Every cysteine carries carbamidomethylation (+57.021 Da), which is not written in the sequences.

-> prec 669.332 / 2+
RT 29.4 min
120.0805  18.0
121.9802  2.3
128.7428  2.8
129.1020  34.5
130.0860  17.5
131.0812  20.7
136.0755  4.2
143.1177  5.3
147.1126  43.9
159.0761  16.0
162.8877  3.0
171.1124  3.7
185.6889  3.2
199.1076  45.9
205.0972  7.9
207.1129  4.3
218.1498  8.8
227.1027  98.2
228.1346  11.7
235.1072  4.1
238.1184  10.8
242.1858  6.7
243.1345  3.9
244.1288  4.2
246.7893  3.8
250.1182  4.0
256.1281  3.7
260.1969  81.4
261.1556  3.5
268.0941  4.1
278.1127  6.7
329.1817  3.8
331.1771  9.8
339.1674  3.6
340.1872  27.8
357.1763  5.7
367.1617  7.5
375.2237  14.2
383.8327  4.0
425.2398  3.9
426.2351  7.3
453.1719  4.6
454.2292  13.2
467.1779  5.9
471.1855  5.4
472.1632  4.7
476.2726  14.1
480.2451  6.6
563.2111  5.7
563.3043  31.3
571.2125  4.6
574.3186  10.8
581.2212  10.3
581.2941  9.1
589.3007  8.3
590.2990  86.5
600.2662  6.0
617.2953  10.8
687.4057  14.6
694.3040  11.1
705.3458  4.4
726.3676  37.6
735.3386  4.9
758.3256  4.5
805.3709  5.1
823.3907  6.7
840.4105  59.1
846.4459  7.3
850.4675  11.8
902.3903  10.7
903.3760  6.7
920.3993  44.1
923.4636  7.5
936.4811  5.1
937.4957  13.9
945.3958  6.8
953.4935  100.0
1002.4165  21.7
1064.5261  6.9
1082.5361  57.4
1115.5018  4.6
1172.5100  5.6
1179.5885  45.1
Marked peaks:
* 147.11 = y1 +K
* 260.20 = y2 +I
* 375.22 = y3 +D
* 476.27 = y4 +T
* 563.30 = y5 +S
* 726.37 = y6 +Y
* 840.41 = y7 +N
* 953.49 = y8 +L
* 1082.54 = y9 +E
* 1179.59 = y10 +P
* 590.30 = y10^2
* 159.08 = b2 +GT
* 256.13 = b3 +P
* 129.10 = y1-H2O
* 130.09 = y1-NH3
* 242.19 = y2-H2O
* 823.39 = y7-NH3
* 1064.53 = y9-H2O
* 581.29 = y10-H2O^2
* 238.12 = b3-H2O
* 367.16 = b4-H2O
* 480.25 = b5-H2O
* 131.08 = a2
* 228.13 = a3
* 171.11 = internal TP-CO
* 199.11 = internal TP
* 227.10 = internal PE
* 243.13 = internal EL
* 250.12 = internal NY-CO
* 278.11 = internal NY
* 339.17 = internal ELN-H2O
* 340.19 = internal PEL
* 357.18 = internal ELN
* 454.23 = internal PELN
* 467.18 = internal YSTD
* 617.30 = internal PELNY
* 136.08 = imm(Y)
ID: GTPELNYSTDIK 0.99
Formula: C58H92N14O22; Theoretical neutral mass: 1336.6511 Da; Intensity explained: 73%; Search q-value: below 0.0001; Protein match: YD repeat protein (Fjoh_0606, A5FMC0); Protein positions: 3416-3427; Organism: Flavobacterium johnsoniae
Likely also present: EGTNSYLNIEAK, charge 2, m/z 669.83; its peaks: y2 218.15, y5 574.32, y6 687.41, y7 850.47, y8 937.50

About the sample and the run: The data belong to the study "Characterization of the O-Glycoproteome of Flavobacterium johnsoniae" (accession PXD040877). The sample was prepared from Flavobacterium johnsoniae UW101. The sample: strain: UW101; extract: SDS-PAGE gel bands, trypsin digest. The protease used was trypsin. Acquired on Orbitrap Fusion Lumos.